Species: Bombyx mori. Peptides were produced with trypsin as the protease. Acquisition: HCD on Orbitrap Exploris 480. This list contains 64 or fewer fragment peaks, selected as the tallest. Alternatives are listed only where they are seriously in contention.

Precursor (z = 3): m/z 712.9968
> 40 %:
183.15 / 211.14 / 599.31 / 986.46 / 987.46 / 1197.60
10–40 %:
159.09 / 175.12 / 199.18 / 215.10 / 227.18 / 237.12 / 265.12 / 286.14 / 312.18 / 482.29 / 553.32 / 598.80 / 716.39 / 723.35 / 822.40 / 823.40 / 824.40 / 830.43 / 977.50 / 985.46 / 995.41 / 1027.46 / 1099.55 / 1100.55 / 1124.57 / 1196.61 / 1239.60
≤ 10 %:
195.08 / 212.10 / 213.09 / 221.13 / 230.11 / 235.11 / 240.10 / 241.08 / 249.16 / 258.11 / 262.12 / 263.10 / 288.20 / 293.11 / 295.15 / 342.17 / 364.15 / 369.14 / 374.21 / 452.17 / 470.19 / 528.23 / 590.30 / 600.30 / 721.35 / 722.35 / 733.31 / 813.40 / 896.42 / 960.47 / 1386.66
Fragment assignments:
* 175.12 = y(1)+ +R
* 312.18 = y(2)+ +H
* 482.29 = y(4)+ +GI
* 553.32 = y(5)+ +A
* 830.43 = y(7)+ +NY
* 977.50 = y(8)+ +F
* 1124.57 = y(9)+ +F
* 1239.60 = y(10)+ +D
* 1386.66 = y(11)+ +F
* 258.11 = b(2)+ +QE
* 813.40 = y(7)-NH3+
* 960.47 = y(8)-NH3+
* 240.10 = b(2)-H2O+
* 241.08 = b(2)-NH3+
* 369.14 = b(3)-NH3+
* 470.19 = b(4)-NH3+
* 733.31 = b(6)-H2O+
* 995.41 = b(8)-H2O+
* 230.11 = a(2)+
* 364.15 = internal TFD
First choice: QEQTYTFDFFNYAGIHR 0.99
Mods: none | Molecular formula: C99H133N25O29 | Theoretical neutral mass: 2135.9701 Da | Matched intensity: 22% | Backbone bonds with an ion: 10 of 16 | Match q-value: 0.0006 | Observed mass: 2135.969 Da | Residues whose order the peaks leave open: Q1-E2, Q3-T6, N11-Y12, G14-I15